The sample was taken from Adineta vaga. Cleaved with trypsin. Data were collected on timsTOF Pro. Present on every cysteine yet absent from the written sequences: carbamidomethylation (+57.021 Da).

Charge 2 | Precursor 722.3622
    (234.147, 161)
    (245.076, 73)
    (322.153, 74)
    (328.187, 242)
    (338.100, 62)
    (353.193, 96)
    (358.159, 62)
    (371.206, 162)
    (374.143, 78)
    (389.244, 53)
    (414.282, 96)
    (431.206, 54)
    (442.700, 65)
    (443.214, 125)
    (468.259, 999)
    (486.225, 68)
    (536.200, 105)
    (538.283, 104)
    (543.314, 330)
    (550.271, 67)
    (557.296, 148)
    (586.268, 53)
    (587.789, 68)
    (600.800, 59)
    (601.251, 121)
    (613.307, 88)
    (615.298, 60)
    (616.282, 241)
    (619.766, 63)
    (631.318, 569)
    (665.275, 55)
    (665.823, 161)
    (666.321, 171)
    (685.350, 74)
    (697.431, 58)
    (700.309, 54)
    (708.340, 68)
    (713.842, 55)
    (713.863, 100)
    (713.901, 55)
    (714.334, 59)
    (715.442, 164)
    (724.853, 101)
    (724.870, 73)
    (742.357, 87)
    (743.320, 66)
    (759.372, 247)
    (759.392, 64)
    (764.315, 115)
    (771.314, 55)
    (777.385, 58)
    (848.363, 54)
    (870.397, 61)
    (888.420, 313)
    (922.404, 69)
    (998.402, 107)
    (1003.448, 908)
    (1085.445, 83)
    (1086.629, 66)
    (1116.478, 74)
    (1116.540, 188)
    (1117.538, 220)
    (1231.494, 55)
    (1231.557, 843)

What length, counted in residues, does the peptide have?
The peptide is 12 residues long.

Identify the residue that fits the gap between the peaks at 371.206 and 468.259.
The gap is 97.053, which matches proline (P), residue mass 97.053.

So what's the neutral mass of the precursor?
It is 1442.710 Da, since (m/z − 1.00728) × 2 gives that value.

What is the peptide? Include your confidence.
LVDIDEQYPHSK
Confidence: 0.99

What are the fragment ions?
y2	234.147
y3	371.206
y4	468.259
y5	631.318
y6	759.372
y7	888.420
y8	1003.448
y9	1116.540
y10	1231.557
y10++	616.282
y11++	665.823
b3	328.187
b6	685.350
y3-H2O	353.193
y5-H2O	613.307
y6-NH3	742.357
y7-H2O	870.397
b5-H2O	538.283
p-NH3++	713.842
internal-DE	245.076
internal-PHS	322.153
internal-IDE	358.159
internal-VDID	443.214
internal-DEQY	536.200
y11++ isotope	666.321
y9 isotope	1117.538